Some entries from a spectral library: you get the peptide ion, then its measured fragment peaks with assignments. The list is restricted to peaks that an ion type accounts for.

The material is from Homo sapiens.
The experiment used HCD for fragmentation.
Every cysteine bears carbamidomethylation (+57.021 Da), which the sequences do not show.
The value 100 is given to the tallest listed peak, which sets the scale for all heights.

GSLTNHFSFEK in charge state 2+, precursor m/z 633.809
110.071 15 Imm-H
117.065 11 a2
120.081 26 Imm-F
129.102 94 y1-H2O
130.086 53 y1-NH3
145.060 8 b2
147.113 100 y1
197.128 12 int LT-H2O
201.125 11 int SL
215.139 20 int LT
240.135 75 b3-H2O
258.145 97 b3
276.157 24 y2
341.183 13 b4-H2O
397.697 13 y6(2+)
423.223 27 y3
505.240 46 y8(2+)
510.256 63 y4
561.781 24 y9(2+)
582.297 15 a6
610.297 22 b6
624.800 79 precursor-H2O(2+)
657.324 70 y5
757.361 17 b7
794.383 75 y6
844.387 23 b8
908.423 58 y7
973.452 23 b9-H2O
974.437 18 b9-NH3
1009.474 95 y8
1120.511 62 b10
Match confidence: 99%

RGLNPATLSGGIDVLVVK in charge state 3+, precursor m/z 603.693
129.103 10 y1-H2O
130.087 8 y1-NH3
147.113 15 y1
169.098 2 int PA
171.150 22 int VV-CO
187.145 10 int TL-CO
197.129 2 int TL-H2O
199.145 8 int VV
201.124 16 int LS
202.083 2 int SGG
213.161 3 int VL
215.140 6 int TL
228.135 3 int LN
229.118 5 int ID
246.182 21 y2
252.135 15 int PAT-H2O
269.659 8 b5(2+)
270.143 2 int PAT
284.161 3 int TLS-H2O
302.173 5 int TLS
305.178 7 b6(2+)
315.168 3 int LSGG
328.187 6 int IDV
343.163 4 int GGID
345.252 16 y3
346.697 20 b7-H2O(2+)
355.703 13 b7(2+)
403.239 23 b8-H2O(2+)
412.244 2 b8(2+)
413.264 3 y8-NH3(2+)
427.256 7 int DVLV
441.259 100 b4
446.754 9 b9-H2O(2+)
455.761 9 b9(2+)
458.335 14 y4
475.269 4 b10-H2O(2+)
512.784 3 b11(2+)
557.402 16 y5
597.693 4 precursor-H2O(3+)
609.350 45 b6
626.839 5 b13(2+)
692.387 80 b7-H2O
710.397 53 b7
723.912 3 b15-H2O(2+)
785.516 10 y7
795.488 4 a8
823.483 23 b8
825.509 2 y8-NH3
842.540 29 y8
899.559 57 y9
910.520 5 b9
986.593 50 y10
1024.558 12 b11
1099.677 5 y11
1182.721 3 y12-H2O
1200.719 6 y12
Match confidence: 99%

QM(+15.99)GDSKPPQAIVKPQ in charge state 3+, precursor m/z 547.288
147.077 11 y1
216.135 7 int SK
228.170 10 int VK
244.130 92 y2
259.075 46 b2-NH3
276.104 7 b2
323.171 7 int PPQ
371.665 13 b7-H2O(2+)
372.225 41 y3
440.767 14 y8(2+)
471.292 18 y4
489.293 100 y9(2+)
541.283 67 precursor-H2O(3+)
584.368 12 y5
655.411 28 y6
682.877 12 y13(2+)
683.383 13 y13(2+) isotope
880.522 16 y8
977.582 16 y9
Match confidence: 99%

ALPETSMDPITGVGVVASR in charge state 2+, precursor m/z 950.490
175.119 3 y1
199.108 4 int PE-CO
227.102 22 int PE
262.152 3 y2
310.140 7 int PET-H2O
328.149 16 int PET
333.187 5 y3
415.177 5 int PETS
432.254 6 y4
435.155 4 int TSMD
588.345 24 y6
661.247 51 int PETSMD
744.430 18 y8
845.480 22 y9
849.432 16 y17-H2O(2+)
858.430 49 y17(2+)
1055.615 100 y11
1170.639 35 y12
1301.682 15 y13
1388.723 10 y14
Match confidence: 99%

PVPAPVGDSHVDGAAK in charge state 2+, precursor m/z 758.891
129.102 3 y1-H2O
130.086 2 y1-NH3
141.102 7 int PA-CO
147.113 4 y1
169.097 14 int PA
169.134 26 a2
197.129 27 b2
218.150 2 y2
266.150 3 int PAP
294.181 5 b3
337.224 3 a4
346.209 6 y4
365.218 12 b4
369.177 2 int PVGD
461.234 2 y5
567.780 2 y12-H2O(2+)
576.786 69 y12(2+)
612.310 8 y13(2+)
651.824 1 y14-H2O(2+)
660.831 100 y14(2+)
697.365 2 y7
715.375 3 b8-H2O
784.395 4 y8
956.447 6 y10
1055.507 3 y11
1152.566 21 y12
1223.602 4 y13
1320.656 15 y14
Match confidence: 99%

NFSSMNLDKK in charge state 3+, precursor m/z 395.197
120.081 100 Imm-F
129.102 76 y1-H2O
129.594 13 y2-NH3(2+)
130.086 39 y1-NH3
138.107 6 y2(2+)
147.076 11 int SS-CO
147.113 85 y1
175.072 9 int SS
228.134 9 int NL
234.123 63 a2
245.092 35 b2-NH3
262.118 8 b2
275.208 58 y2
374.703 15 y6(2+)
390.234 35 y3
418.218 71 y7(2+)
461.736 33 y8(2+)
503.320 16 y4
600.331 14 y5-NH3
617.358 58 y5
748.407 17 y6
794.362 11 b7
Match confidence: 99%